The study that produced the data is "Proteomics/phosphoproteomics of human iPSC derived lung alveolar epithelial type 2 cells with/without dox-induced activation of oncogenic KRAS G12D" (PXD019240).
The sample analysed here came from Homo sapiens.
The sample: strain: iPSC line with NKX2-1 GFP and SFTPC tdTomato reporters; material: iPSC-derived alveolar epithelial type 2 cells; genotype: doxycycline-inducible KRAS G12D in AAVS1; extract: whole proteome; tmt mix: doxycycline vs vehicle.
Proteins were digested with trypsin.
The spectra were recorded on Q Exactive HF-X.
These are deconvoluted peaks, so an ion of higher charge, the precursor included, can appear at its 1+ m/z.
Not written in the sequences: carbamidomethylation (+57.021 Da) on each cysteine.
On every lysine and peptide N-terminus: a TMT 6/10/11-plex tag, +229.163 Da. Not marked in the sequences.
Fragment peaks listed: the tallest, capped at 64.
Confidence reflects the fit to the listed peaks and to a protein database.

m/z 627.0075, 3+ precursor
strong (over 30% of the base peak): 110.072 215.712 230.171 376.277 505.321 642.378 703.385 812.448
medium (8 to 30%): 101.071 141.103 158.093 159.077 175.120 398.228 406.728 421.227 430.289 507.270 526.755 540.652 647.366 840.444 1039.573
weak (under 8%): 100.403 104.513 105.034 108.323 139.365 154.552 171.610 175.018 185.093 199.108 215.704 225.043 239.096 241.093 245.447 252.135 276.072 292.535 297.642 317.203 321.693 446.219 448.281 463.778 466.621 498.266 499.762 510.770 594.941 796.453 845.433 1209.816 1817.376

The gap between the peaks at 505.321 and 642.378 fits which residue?
The match is histidine (H): gap 137.057, residue mass 137.059.

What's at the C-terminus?
K, lysine.

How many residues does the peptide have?
13 amino acid residues.

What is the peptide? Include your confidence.
SLSEGHPTAQHEK (99%)

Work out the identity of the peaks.
110.072 -> immonium H; 230.171 -> tag ion; 703.385 -> b5+; 376.277 -> y1+; 505.321 -> y2+; 812.448 -> a6+; 642.378 -> y3+; 840.444 -> b6+; 101.071 -> immonium Q; 1039.573 -> y7+; 430.289 -> b2+; 317.203 -> b1+; 510.770 -> b8-H2O++; 321.693 -> y3++

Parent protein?
Very long-chain specific acyl-CoA dehydrogenase, mitochondrial (ACADVL, P49748), residues 588 to 600.